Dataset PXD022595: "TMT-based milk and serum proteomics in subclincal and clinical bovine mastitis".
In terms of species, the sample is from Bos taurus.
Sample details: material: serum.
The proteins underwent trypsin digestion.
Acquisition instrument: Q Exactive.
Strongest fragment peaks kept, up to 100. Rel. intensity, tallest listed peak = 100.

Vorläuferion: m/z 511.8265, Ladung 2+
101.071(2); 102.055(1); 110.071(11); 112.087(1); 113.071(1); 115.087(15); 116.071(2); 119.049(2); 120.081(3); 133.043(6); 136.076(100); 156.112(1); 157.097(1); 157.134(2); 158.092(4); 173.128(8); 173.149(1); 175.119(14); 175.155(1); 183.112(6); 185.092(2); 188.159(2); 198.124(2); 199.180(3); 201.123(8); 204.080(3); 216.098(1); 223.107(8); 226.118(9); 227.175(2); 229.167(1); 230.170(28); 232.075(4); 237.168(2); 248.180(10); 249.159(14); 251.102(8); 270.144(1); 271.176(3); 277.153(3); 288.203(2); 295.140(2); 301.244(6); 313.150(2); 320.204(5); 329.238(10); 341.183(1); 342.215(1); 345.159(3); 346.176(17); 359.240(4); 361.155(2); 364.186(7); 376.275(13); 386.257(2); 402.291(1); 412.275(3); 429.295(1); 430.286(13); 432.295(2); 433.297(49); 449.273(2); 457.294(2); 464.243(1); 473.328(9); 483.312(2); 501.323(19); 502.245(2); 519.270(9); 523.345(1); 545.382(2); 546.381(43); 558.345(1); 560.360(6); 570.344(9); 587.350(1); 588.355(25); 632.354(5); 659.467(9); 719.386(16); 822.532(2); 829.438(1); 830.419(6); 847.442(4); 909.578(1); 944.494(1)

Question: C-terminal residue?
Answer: K, that is, lysine.

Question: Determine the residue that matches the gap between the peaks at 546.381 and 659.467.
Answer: The spacing of 113.086 matches leucine or isoleucine (L/I), whose residue mass is 113.084.

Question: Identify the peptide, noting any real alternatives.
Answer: ISYIIGK[TMT6plex] 0.99

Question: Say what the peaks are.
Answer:
376.275: y1
433.297: y2
546.381: y3
659.467: y4
822.532: y5
201.123: b2
364.186: b3
183.112: b2-H2O
346.176: b3-H2O
173.128: a2
199.180: internal II-CO
223.107: internal SY-CO
227.175: internal II
249.159: internal YI-CO
251.102: internal SY
277.153: internal YI
136.076: immonium Y
230.170: intact tag

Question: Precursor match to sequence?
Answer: The calculated m/z is 511.8260, so the error is +1.0 ppm.

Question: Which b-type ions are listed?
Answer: b2 and b3.

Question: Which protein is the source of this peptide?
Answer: Complement C3 (C3, Q2UVX4), residues 1616 to 1622.

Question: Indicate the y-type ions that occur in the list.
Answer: y1, y2, y3, y4 and y5.